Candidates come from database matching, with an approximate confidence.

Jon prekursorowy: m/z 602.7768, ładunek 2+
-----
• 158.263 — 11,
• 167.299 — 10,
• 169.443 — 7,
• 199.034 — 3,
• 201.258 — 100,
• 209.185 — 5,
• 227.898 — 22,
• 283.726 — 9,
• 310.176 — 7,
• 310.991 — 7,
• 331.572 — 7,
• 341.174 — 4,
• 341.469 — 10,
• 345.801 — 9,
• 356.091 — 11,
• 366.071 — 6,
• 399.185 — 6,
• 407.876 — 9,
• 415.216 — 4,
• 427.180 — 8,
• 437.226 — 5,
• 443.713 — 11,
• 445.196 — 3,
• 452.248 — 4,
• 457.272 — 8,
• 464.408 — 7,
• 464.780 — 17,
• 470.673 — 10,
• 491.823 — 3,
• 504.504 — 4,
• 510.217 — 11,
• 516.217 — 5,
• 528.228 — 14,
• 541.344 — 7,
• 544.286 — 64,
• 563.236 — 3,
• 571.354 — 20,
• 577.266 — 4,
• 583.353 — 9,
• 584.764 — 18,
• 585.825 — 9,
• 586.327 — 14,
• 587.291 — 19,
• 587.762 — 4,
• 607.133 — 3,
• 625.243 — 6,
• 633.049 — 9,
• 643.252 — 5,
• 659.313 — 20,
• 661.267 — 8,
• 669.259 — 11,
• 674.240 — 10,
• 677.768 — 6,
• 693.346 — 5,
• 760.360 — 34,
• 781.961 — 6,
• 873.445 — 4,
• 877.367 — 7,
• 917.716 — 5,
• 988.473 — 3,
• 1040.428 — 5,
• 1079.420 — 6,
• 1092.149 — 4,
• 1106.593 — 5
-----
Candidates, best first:
* ESDLTDPHYK - confident
Mods: none
Elemental formula: C52H77N13O20
Theoretical neutral mass: 1203.5408 Da
Share of listed intensity explained: 27%
Bond coverage: 6 of 9
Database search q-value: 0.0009
Source protein: Cysteine proteinase (A0A8R2C5E0)
Protein's organism: Bombyx mori
Order not shown by the fragments: E1-S2, P7-H8, Y9-K10
Peaks accounted for: y2 +YK 310.176, y4 +PH 544.286, y5 +D 659.313, y6 +T 760.360, y7 +L 873.445, y7^2+ 437.226, y8 +D 988.473, b4 445.196, b6 +TD 661.267, b4-18 427.180, b5-18 528.228, b6-18 643.252, b8-18 877.367, b9-18 1040.428

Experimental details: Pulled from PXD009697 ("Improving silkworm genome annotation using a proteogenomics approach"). The sample originates from Bombyx mori. Proteogenomic reannotation of the silkworm genome using about 9.8 million mass spectra pooled from earlier proteomics analyses of many silkworm tissues (silk glands, gonads, head, brain, endocrine glands, hemolymph, fat body, embryo) of domestic silkworm and posterior silk gland of wild silkworm. Spectra were searched to find new genes, splice variants and corrected gene models. The proteins underwent trypsin digestion. Measured on LTQ Orbitrap.